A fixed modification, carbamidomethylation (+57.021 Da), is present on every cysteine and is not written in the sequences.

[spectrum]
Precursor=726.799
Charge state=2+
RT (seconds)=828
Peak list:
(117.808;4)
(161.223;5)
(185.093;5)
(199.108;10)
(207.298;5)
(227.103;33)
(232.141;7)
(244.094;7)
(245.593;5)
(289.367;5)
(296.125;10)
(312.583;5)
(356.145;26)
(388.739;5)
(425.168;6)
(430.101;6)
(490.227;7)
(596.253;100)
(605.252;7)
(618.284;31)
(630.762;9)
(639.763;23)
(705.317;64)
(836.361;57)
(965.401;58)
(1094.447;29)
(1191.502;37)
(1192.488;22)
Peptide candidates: {"SSSPEEMSGAEEGR": "99%"}
PTMs: none | Theoretical neutral mass: 1451.5835 Da | Share of listed intensity explained: 86% | Bonds covered: 9 of 13 | Protein: DDB1- and CUL4-associated factor 8 (DCAF8, Q5TAQ9) | Position in protein: 20-33 | Organism: Homo sapiens
Marked peaks: 185.093: int SP, 199.108: int PE-CO, 227.103: int PE, 232.141: y2, 244.094: b3-H2O, 356.145: int PEE, 490.227: y4, 596.253: y11²⁺, 618.284: y6, 630.762: y12-H2O²⁺, 639.763: y12²⁺, 705.317: y7, 836.361: y8, 965.401: y9, 1094.447: y10, 1191.502: y11

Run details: This sample is of Homo sapiens origin. Which fragmentation method? HCD.